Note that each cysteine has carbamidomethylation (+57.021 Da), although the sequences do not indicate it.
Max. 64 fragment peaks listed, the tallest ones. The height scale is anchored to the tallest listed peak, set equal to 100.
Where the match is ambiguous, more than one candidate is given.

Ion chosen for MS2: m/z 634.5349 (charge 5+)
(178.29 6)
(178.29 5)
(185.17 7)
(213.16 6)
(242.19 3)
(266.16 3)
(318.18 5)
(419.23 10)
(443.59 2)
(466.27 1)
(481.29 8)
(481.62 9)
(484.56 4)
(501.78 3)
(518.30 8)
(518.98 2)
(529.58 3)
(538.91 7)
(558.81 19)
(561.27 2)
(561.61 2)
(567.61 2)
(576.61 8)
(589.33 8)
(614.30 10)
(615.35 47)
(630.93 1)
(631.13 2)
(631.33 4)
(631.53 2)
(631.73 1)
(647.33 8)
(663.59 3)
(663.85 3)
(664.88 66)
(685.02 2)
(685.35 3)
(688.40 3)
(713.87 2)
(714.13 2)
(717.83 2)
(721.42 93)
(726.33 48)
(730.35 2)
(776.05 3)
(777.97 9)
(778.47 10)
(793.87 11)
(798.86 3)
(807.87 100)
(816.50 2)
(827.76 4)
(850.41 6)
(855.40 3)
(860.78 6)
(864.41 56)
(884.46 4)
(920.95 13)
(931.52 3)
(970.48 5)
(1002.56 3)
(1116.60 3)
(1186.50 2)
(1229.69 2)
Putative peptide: HKAEYTPHVDTGDYIIVLNADKVAVTGNK
Match confidence: firm
Modifications: none; Chemical formula: C141H222N38O45; Calculated mass: 3167.6251 Da; Error: +4.1 ppm; Bond coverage: 16 of 28; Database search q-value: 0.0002; Precursor neutral mass: 3167.638 Da
Annotation: 185.17 [IV-28 internal], 213.16 [IV internal], 266.16 [b2], 318.18 [y3], 419.23 [y4], 443.59 [y13^3+], 466.27 [y9^2+], 481.29 [y14^3+], 481.62 [y14^3+ isotope], 484.56 [b13^3+], 501.78 [y10^2+], 518.30 [y5], 518.98 [y15^3+], 538.91 [b14^3+], 558.81 [y11^2+], 576.61 [b15^3+], 589.33 [y6], 614.30 [b16^3+], 615.35 [y12^2+], 630.93 [precursor-18^5+], 631.13 [precursor-17^5+], 631.33 [precursor-17^5+ isotope], 631.53 [precursor-17^5+ 2nd isotope], 631.73 [precursor-17^5+ 3rd isotope], 647.33 [b17^3+], 664.88 [y13^2+], 685.02 [b18^3+], 685.35 [b18^3+ isotope], 688.40 [y7], 721.42 [y14^2+], 726.33 [b13^2+], 730.35 [b6], 777.97 [y15^2+], 778.47 [y15^2+ isotope], 798.86 [b14-18^2+], 807.87 [b14^2+], 816.50 [y8], 827.76 [b22^3+], 855.40 [b15-18^2+], 860.78 [b23^3+], 864.41 [b15^2+], 884.46 [b24^3+], 920.95 [b16^2+], 931.52 [y9], 970.48 [b17^2+], 1002.56 [y10], 1116.60 [y11], 1229.69 [y12]

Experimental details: Organism: Escherichia coli. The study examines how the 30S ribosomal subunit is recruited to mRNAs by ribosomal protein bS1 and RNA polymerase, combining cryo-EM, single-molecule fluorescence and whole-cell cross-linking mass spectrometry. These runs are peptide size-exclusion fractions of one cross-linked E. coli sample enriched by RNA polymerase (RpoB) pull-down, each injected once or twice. Sample details: fraction: peptide SEC fraction 7. The protein sample was treated with trypsin for digestion. The spectra come from Orbitrap Fusion Lumos, and fragmentation was by HCD.